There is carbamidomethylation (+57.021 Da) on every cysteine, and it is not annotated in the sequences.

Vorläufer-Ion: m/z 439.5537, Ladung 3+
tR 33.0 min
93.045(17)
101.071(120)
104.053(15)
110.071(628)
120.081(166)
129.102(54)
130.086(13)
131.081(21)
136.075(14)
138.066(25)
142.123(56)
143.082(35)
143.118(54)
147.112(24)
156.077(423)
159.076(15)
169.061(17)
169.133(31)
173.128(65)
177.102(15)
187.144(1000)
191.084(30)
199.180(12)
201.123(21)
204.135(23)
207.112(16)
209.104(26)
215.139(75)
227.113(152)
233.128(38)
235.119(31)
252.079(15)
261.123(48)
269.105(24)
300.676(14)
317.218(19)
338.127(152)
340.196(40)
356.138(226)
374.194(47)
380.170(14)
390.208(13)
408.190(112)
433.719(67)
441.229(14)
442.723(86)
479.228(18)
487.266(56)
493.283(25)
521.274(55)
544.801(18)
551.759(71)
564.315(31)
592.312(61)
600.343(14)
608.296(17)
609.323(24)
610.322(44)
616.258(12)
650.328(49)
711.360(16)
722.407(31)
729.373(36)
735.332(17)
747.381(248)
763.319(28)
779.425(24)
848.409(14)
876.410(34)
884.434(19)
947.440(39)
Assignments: 156.077 y1 | 227.113 y2 | 340.196 y3 | 487.266 y4 | 650.328 y5 | 747.381 y6 | 374.194 y6(2+) | 884.434 y7 | 442.723 y7(2+) | 551.759 y9(2+) | 608.296 y10(2+) | 215.139 b2 | 138.066 y1-H2O | 209.104 y2-H2O | 187.144 a2 | 173.128 IS-CO internal | 201.123 IS internal | 233.128 PY-CO internal | 235.119 HP internal | 261.123 PY internal | 269.105 MH internal | 338.127 SMH-H2O internal | 356.138 SMH internal | 408.190 PYF internal | 521.274 PYFI internal | 592.312 PYFIA internal | 104.053 immonium M | 110.071 immonium H | 120.081 immonium F | 136.075 immonium Y
Proposed sequence: TISMHPYFIAH (prob. 0.99)
Modified residues: none
Calculated mass: 1315.6383 Da
Mass error: +0.7 ppm
Explained intensity: 78%
Bonds covered: 9 of 10
Protein match: Uncharacterized protein (NEZAVI_LOCUS13872, A0A9P0MW20)
Residues: 357-367
Taxon: Nezara viridula
Measured neutral mass: 1315.639 Da
Peptide ends: one end was not made by the enzyme
Residues the ladder does not order: S3-M4

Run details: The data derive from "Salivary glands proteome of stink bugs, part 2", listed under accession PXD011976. The sample was taken from Nezara viridula. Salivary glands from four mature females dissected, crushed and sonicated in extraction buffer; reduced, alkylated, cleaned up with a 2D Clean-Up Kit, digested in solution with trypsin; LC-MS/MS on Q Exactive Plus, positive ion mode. Sample details: material: salivary glands; sex and stage: mature female; extract: soluble protein extract, trypsin digest. The proteins were cleaved with trypsin. Instrument: Q Exactive Plus.